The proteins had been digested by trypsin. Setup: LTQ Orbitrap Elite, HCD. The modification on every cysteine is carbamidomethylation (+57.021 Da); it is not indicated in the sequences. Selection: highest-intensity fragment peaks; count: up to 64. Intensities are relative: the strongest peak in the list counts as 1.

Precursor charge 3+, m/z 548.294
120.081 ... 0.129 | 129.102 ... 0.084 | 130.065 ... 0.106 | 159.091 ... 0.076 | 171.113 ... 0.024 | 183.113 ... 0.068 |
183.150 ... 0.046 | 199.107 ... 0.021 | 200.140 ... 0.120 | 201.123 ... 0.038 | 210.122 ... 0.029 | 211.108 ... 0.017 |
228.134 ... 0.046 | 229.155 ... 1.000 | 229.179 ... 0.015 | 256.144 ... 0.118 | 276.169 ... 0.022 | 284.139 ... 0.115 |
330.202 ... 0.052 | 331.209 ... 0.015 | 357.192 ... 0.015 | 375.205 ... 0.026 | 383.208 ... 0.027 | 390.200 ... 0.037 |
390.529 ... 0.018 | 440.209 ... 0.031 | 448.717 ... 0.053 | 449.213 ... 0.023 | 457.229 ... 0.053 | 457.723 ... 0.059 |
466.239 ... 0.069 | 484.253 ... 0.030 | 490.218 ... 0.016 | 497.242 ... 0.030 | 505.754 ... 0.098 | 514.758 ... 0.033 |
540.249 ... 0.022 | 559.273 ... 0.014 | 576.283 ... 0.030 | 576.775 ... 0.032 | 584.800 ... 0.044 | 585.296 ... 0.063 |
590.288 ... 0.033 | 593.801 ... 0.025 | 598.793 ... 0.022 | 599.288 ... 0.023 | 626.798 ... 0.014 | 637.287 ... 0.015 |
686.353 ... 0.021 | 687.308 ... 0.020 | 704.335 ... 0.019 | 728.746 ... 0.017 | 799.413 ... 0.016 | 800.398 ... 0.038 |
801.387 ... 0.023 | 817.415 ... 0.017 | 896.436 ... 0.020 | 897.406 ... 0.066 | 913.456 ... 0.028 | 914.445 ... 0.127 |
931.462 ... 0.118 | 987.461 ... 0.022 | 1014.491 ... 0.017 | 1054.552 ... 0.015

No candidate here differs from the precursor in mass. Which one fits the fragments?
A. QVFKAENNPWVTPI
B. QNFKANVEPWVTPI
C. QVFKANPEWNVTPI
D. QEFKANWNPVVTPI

A. Matches (b and y ions) = 8 for A, 6 for B, 4 for C and 2 for D.

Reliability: confident
Peak labels: {"120.081": "Imm-F", "159.091": "Imm-W", "171.113": "int. TP-CO", "183.113": "int. VT-H2O", "199.107": "int. TP", "200.140": "a2", "201.123": "int. VT", "210.122": "b2-H2O", "211.108": "b2-NH3", "228.134": "b2", "229.155": "y2", "256.144": "int. PW-CO", "276.169": "int. FK", "284.139": "int. PW", "330.202": "y3", "357.192": "b3-H2O", "375.205": "b3", "383.208": "int. PWV", "457.229": "b8-H2O^2+", "457.723": "b8-NH3^2+", "466.239": "b8^2+", "484.253": "int. PWVT", "505.754": "b9-H2O^2+", "514.758": "b9^2+", "598.793": "b10-H2O^2+", "599.288": "b10-NH3^2+", "686.353": "b6-NH3", "799.413": "b7-H2O", "800.398": "b7-NH3", "817.415": "b7", "913.456": "b8-H2O", "914.445": "b8-NH3", "931.462": "b8"}